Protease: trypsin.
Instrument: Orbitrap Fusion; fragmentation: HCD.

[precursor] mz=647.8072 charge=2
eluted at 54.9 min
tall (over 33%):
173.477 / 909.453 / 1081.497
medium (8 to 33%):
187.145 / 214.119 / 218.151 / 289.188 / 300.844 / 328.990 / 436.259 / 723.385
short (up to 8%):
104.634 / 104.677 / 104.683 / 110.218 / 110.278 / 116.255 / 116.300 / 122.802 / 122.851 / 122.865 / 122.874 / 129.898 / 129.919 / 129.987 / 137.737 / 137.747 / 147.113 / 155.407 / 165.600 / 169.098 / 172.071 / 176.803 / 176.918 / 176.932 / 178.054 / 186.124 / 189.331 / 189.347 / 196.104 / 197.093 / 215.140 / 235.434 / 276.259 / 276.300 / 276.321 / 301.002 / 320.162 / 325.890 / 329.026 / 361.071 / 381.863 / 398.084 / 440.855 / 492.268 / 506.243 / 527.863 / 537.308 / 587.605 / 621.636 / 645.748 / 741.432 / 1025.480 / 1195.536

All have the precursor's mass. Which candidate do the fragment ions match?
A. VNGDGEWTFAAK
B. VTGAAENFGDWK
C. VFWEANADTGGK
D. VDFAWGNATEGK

A, VNGDGEWTFAAK.

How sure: confident, 99%
Peak labels: 147.113 is y1; 186.124 is a2; 197.093 is b2-NH3; 214.119 is b2; 218.151 is y2; 289.188 is y3; 320.162 is int TFA; 436.259 is y4; 506.243 is int WTFA; 537.308 is y5; 723.385 is y6; 909.453 is y8; 1081.497 is y10; 1195.536 is y11